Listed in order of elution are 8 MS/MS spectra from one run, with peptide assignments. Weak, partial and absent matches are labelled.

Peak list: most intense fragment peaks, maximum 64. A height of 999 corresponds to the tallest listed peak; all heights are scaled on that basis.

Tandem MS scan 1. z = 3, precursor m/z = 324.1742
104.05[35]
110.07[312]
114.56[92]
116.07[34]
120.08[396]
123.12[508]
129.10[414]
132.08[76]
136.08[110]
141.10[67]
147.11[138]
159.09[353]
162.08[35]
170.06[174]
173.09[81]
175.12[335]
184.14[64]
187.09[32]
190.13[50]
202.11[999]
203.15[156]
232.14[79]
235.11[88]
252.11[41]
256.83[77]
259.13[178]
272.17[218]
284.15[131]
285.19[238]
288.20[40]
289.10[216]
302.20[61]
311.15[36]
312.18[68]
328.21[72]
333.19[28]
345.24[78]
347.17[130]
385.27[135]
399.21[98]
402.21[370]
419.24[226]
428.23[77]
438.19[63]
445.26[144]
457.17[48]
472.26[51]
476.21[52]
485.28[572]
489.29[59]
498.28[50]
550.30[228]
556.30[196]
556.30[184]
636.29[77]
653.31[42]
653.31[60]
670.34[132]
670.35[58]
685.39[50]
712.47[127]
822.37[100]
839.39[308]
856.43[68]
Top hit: IWNHFPR selected as M+1, 0.99
Molecular formula: C47H64N14O9 | Bonds covered: 5 of 6 | Measured neutral mass: 969.501 Da (M+1 peak) | Order not shown by the fragments: P6-R7
Labelled peaks:
m/z 110.07: imm(H)
m/z 120.08: imm(F)
m/z 159.09: imm(W)
m/z 272.17: y2
m/z 402.21: y3-17
m/z 419.24: y3
m/z 438.19: int. WNH
m/z 556.30: y4
m/z 653.31: y5-17
m/z 670.34: y5
m/z 856.43: y6

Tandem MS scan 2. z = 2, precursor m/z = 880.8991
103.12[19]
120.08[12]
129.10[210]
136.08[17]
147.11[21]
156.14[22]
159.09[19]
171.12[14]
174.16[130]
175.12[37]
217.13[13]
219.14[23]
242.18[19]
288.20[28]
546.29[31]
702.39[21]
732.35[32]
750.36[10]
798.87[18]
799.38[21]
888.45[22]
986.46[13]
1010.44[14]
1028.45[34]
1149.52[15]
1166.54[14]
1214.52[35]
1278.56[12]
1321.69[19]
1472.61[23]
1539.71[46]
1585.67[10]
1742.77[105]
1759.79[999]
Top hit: RYGPFEYDADEELR selected as M+1, 0.85; alternatively something unlisted, 0.15
Molecular formula: C78H110N20O27 | Bonds covered: 5 of 13 | Measured neutral mass: 1759.784 Da (M+1 peak) | Order not shown by the fragments: R1-E6, Y7-D8, A9-D10
Labelled peaks:
m/z 120.08: imm(F)
m/z 136.08: imm(Y)
m/z 175.12: y1
m/z 288.20: y2
m/z 546.29: y4
m/z 732.35: y6
m/z 750.36: b6
m/z 1010.44: y8
m/z 1028.45: b8
m/z 1214.52: b10
m/z 1472.61: b12
m/z 1585.67: b13
m/z 1759.79: precursor

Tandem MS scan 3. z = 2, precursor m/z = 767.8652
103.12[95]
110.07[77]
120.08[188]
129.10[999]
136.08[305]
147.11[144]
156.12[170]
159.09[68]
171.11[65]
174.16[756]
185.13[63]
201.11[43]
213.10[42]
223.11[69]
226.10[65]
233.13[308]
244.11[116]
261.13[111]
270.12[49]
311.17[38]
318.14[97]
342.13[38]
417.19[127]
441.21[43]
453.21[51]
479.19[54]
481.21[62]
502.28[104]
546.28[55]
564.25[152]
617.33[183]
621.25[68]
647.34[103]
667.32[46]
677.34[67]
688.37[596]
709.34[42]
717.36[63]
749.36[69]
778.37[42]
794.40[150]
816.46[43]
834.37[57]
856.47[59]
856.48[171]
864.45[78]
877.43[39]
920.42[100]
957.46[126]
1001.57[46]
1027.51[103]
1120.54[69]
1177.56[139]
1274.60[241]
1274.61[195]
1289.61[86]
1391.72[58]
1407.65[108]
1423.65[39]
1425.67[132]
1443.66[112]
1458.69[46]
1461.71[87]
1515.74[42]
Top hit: PYPGYYFTGDGVAK, 0.98
Molecular formula: C74H99N15O21 | Precursor mass error: +1.2 ppm | Bonds covered: 7 of 13 | Measured neutral mass: 1533.716 Da | Order not shown by the fragments: P1-Y2, G9-K14
Labelled peaks:
m/z 120.08: imm(F)
m/z 129.10: y1-18
m/z 136.08: imm(Y)
m/z 233.13: a2
m/z 318.14: int. YPG
m/z 481.21: int. YPGY
m/z 546.28: y6
m/z 647.34: y7
m/z 794.40: y8
m/z 957.46: y9
m/z 1120.54: y10
m/z 1177.56: y11
m/z 1274.60: y12

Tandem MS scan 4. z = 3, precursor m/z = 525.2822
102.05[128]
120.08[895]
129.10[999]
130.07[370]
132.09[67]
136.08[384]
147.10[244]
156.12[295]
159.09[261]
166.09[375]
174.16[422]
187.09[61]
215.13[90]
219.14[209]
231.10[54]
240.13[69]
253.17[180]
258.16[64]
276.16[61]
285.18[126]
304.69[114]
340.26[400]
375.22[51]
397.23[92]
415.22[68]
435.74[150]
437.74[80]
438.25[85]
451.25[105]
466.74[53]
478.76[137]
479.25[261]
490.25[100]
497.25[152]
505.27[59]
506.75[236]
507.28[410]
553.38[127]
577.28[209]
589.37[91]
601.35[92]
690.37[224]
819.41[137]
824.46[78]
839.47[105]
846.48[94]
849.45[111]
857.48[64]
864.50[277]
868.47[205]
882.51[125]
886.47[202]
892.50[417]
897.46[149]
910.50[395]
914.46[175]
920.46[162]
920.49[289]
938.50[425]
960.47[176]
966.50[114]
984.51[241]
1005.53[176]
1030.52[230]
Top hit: QKLPWTELSDVEK selected as M+1, 0.99
Molecular formula: C71H113N17O23 | Bonds covered: 7 of 12 | Measured neutral mass: 1572.825 Da (M+1 peak) | Order not shown by the fragments: Q1-W5, E12-K13
Labelled peaks:
m/z 102.05: imm(E)
m/z 120.08: b2-18^2
m/z 130.07: y2-17^2
m/z 159.09: imm(W)
m/z 240.13: b2-17
m/z 276.16: y2
m/z 375.22: y3
m/z 490.25: y4
m/z 577.28: y5
m/z 690.37: y6
m/z 819.41: y7
m/z 920.46: y8

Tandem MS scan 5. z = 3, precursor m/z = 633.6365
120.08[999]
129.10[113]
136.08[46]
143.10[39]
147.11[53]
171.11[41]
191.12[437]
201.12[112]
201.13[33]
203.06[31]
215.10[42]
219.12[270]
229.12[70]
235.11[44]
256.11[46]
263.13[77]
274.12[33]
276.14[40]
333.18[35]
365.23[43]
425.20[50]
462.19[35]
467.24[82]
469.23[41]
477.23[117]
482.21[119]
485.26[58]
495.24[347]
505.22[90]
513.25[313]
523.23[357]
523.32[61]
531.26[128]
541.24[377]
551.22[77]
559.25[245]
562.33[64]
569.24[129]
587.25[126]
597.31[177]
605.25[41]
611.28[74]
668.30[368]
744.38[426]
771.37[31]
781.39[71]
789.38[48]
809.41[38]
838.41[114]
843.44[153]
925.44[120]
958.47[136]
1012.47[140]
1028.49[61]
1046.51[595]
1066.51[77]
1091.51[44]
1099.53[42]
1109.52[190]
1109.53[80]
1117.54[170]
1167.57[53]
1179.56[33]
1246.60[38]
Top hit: EVVDFQAPSSGLGDYTGR selected as M+1, 0.90
Molecular formula: C82H124N22O30 | Bonds covered: 8 of 17 | Measured neutral mass: 1897.888 Da (M+1 peak) | Order not shown by the fragments: E1-V2, V3-A7, D14-R18
Labelled peaks:
m/z 120.08: imm(F)
m/z 136.08: imm(Y)
m/z 201.12: a2
m/z 229.12: b2
m/z 425.20: b4-18
m/z 611.28: y5
m/z 668.30: y6
m/z 771.37: b7-18
m/z 781.39: y7
m/z 789.38: b7
m/z 838.41: y8
m/z 925.44: y9
m/z 1012.47: y10
m/z 1091.51: y11-18
m/z 1109.52: y11

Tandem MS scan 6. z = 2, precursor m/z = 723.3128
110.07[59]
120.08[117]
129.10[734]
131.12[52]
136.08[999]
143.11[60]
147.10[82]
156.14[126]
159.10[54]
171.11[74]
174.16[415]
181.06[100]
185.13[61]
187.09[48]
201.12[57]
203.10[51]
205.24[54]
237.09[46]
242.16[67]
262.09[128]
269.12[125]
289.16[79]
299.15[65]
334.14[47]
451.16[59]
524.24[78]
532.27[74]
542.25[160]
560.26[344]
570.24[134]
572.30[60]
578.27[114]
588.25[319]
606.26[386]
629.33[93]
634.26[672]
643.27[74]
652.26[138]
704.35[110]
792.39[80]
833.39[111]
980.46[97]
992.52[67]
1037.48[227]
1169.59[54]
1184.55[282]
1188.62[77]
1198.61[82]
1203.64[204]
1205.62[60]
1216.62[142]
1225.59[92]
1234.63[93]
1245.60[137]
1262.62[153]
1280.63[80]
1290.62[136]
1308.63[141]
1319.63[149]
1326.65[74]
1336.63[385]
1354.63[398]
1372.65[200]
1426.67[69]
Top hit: NM(+15.99)FGFENW(+15.99)VGGR, 0.40; alternatively something unlisted, 0.60
Measured neutral mass: 1444.611 Da
Labelled peaks:
m/z 120.08: imm(F)
m/z 262.09: b2
m/z 289.16: y3
m/z 704.35: y6
m/z 833.39: y7
m/z 980.46: y8
m/z 1037.48: y9
m/z 1184.55: y10

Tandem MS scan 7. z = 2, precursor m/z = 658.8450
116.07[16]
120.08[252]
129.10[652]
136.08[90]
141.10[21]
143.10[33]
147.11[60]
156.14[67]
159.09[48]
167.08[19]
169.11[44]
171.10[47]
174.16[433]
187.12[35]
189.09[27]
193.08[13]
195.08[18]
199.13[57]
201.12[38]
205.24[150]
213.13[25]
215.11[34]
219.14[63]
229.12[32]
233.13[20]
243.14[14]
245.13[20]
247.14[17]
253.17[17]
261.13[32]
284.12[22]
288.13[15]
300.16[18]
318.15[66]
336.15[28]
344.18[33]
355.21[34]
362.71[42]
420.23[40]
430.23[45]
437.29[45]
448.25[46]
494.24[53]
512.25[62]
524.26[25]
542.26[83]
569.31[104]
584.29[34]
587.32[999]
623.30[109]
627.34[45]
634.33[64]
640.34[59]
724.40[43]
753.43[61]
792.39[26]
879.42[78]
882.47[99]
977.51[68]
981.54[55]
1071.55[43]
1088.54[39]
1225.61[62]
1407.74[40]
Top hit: STFVEALVDHAK, 0.90
Molecular formula: C59H93N15O19 | Precursor mass error: -1.3 ppm | Bonds covered: 7 of 11 | Measured neutral mass: 1315.675 Da | Order not shown by the fragments: S1-T2, A6-L7, V8-D9, H10-A11
Labelled peaks:
m/z 120.08: imm(F)
m/z 129.10: y1-18
m/z 147.11: y1
m/z 189.09: b2
m/z 201.12: y2-17
m/z 318.15: b3-18
m/z 336.15: b3
m/z 355.21: y3
m/z 569.31: y5
m/z 753.43: y7
m/z 882.47: y8
m/z 981.54: y9

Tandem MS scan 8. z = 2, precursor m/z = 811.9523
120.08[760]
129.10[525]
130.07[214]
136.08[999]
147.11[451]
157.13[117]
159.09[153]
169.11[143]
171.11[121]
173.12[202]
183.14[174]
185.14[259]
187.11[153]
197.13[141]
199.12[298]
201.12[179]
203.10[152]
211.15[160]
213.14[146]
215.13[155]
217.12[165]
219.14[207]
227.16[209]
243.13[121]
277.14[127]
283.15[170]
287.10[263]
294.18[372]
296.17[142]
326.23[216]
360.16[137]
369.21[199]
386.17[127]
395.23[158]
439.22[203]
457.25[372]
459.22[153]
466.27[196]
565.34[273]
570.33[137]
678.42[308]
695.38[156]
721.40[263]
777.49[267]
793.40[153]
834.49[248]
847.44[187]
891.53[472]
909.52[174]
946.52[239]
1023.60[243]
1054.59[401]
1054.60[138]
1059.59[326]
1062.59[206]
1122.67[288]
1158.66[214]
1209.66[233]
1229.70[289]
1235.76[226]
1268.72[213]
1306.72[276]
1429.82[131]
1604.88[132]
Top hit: LTTPFDLLATNFLR selected as M+1, 0.80; alternatively something unlisted, 0.20
Measured neutral mass: 1621.890 Da (M+1 peak)
Labelled peaks:
m/z 120.08: imm(F)
m/z 197.13: b2-18
m/z 395.23: b4-18
m/z 695.38: y12-18^2
m/z 721.40: y6
m/z 834.49: y7
m/z 1062.59: y9
m/z 1209.66: y10
m/z 1306.72: y11

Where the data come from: Protein digestion was performed with trypsin.